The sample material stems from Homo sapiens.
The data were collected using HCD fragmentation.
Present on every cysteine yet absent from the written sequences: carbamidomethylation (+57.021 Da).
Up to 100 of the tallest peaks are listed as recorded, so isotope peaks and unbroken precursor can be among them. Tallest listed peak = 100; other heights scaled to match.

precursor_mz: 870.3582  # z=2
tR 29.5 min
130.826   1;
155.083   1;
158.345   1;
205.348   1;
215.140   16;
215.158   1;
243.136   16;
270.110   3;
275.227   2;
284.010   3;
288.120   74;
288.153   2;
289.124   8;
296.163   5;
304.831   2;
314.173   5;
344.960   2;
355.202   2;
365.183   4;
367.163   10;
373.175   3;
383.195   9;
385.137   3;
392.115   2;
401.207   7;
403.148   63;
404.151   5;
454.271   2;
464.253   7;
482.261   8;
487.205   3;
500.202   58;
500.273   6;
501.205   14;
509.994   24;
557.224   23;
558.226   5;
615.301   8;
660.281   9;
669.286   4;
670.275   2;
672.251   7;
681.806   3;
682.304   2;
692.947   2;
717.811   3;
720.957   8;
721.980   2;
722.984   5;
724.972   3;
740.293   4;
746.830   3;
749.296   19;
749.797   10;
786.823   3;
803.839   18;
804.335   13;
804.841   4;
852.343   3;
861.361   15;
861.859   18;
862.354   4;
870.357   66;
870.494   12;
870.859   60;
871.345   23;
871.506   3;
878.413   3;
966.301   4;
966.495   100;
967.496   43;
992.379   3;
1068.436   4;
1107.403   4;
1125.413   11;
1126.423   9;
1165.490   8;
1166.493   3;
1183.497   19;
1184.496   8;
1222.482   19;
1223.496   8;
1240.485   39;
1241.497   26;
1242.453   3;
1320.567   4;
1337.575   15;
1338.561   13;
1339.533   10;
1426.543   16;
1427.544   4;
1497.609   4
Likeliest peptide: ELASVN(+0.98)GHSGDDGPPGDD (99%)
Modifications: deamidation on N6 | Calculated mass: 1738.6918 Da | Bond coverage: 11 of 17 | From protein: Pre-mRNA-processing factor 39 (PRPF39, Q86UA1) | Observed mass: 1738.702 Da | Order taken from the database: E1-L2, G7-D11, G16-D17
Labelled peaks:
  155.083 int(GP)
  215.140 a_2+
  243.136 b_2+
  270.110 int(DGP)
  296.163 b_3-H2O+
  314.173 b_3+
  367.163 int(DGPP)
  373.175 int(ASVN(+0.98))
  383.195 b_4-H2O+
  385.137 y_4-H2O+
  401.207 b_4+
  403.148 y_4+
  404.151 y_4+ isotope
  482.261 b_5-H2O+
  500.202 y_5+
  500.273 b_5+
  501.205 y_5+ isotope
  557.224 y_6+
  558.226 y_6+ isotope
  615.301 b_6+
  660.281 b_14-H2O++
  669.286 b_14++
  672.251 y_7+
  717.811 b_15++
  740.293 y_16-H2O++
  749.296 y_16++
  749.797 y_16++ isotope
  803.839 b_17++
  804.335 b_17++ isotope
  804.841 b_17++ 2nd isotope
  861.361 prec-H2O++
  861.859 prec-H2O++ isotope
  862.354 prec-H2O++ 2nd isotope
  870.357 prec++
  870.859 prec++ isotope
  878.413 b_9-H2O+
  1107.403 y_12-H2O+
  1125.413 y_12+
  1126.423 y_12+ isotope
  1165.490 b_12-H2O+
  1166.493 b_12-H2O+ isotope
  1183.497 b_12+
  1184.496 b_12+ isotope
  1337.575 b_14+
  1426.543 y_15+
  1427.544 y_15+ isotope